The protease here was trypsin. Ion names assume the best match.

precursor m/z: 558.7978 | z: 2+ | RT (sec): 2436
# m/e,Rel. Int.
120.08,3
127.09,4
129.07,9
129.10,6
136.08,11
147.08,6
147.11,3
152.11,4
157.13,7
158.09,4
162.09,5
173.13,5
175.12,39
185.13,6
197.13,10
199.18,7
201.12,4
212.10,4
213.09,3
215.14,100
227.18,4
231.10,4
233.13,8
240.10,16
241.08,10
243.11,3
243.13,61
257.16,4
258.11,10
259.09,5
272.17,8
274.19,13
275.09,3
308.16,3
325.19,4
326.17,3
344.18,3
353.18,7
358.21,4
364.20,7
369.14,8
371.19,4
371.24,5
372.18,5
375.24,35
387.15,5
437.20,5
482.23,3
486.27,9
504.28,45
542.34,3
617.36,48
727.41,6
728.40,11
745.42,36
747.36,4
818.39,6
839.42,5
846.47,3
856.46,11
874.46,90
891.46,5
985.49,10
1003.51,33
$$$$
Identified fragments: 158.09 = y(1)-NH3, 173.13 = internal TV-CO, 175.12 = y(1), 201.12 = internal TV, 213.09 = internal ET-H2O, 215.14 = a(2), 231.10 = internal ET, 240.10 = internal EQ-H2O, 241.08 = internal EE-H2O, 243.13 = b(2), 257.16 = y(2)-NH3, 258.11 = internal EQ, 259.09 = internal EE, 274.19 = y(2), 344.18 = a(3), 353.18 = internal EQL-H2O, 358.21 = y(3)-NH3, 364.20 = y(6)-H2O++, 369.14 = internal EEQ-H2O, 371.19 = internal EQL, 372.18 = b(3), 375.24 = y(3), 387.15 = internal EEQ, 482.23 = b(4)-H2O, 486.27 = y(4)-H2O, 504.28 = y(4), 617.36 = y(5), 727.41 = y(6)-H2O, 728.40 = y(6)-NH3, 745.42 = y(6), 856.46 = y(7)-H2O, 874.46 = y(7), 985.49 = y(8)-H2O, 1003.51 = y(8)
Proposed sequence: LEEQLETVR
ID confidence: 0.99
PTMs: none
Formula: C47H81N13O18
Calculated mass: 1115.5823 Da
Mass error: -1.1 ppm
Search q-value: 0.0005
Source protein: Myosin (PTSG_04749, F2U9L1)
Organism: Salpingoeca rosetta
Stretches of unproven order: none